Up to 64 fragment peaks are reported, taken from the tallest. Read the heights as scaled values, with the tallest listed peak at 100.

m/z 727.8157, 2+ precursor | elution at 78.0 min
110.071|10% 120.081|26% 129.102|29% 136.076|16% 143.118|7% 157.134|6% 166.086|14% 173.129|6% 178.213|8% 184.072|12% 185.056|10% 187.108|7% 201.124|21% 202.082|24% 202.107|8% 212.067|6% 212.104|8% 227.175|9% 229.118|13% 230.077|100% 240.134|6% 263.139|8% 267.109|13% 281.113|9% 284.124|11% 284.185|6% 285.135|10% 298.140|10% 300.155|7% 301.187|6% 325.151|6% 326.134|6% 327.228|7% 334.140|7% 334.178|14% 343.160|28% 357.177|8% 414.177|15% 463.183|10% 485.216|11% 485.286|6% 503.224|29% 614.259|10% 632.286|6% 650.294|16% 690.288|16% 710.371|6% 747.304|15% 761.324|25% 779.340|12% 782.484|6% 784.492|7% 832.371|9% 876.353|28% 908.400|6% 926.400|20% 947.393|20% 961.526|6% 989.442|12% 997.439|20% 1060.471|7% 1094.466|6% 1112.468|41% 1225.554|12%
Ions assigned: 166.086 = y1 +F, 503.224 = y4 +HEA, 650.294 = y5 +F, 779.340 = y6 +E, 926.400 = y7 +F, 997.439 = y8 +A, 1112.468 = y9 +D, 1225.554 = y10 +I, 230.077 = b2 +ND, 343.160 = b3 +I, 485.216 = y4-H2O, 632.286 = y5-H2O, 761.324 = y6-H2O, 908.400 = y7-H2O, 1094.466 = y9-H2O, 212.067 = b2-H2O, 325.151 = b3-H2O, 326.134 = b3-NH3, 202.082 = a2, 201.124 = internal DI-CO, 229.118 = internal DI, 267.109 = internal HE, 285.135 = internal FH, 300.155 = internal IDA, 334.140 = internal DAF, 414.177 = internal EFH, 463.183 = internal DAFE, 110.071 = imm H, 120.081 = imm F
Matches:
1. NDIDAFEFHEAF	99%
Calculated monoisotopic mass: 1453.6150 Da
Error: +1.3 ppm
Share of listed intensity explained: 59%
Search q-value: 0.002
Protein: Trifunctional enzyme subunit beta, mitochondrial (HADHB, P55084)
Position in protein: 371-382

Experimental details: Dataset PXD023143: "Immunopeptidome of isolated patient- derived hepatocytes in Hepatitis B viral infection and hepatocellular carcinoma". Sample species: Homo sapiens. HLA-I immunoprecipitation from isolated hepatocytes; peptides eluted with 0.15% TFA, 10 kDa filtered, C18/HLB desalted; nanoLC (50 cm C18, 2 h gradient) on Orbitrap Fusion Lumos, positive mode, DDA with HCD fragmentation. Sample conditions: extract: HLA-I bound peptides (immunoprecipitation). Take into account that no protease digestion was applied to these peptides. Data were collected with HCD fragmentation on Orbitrap Fusion Lumos.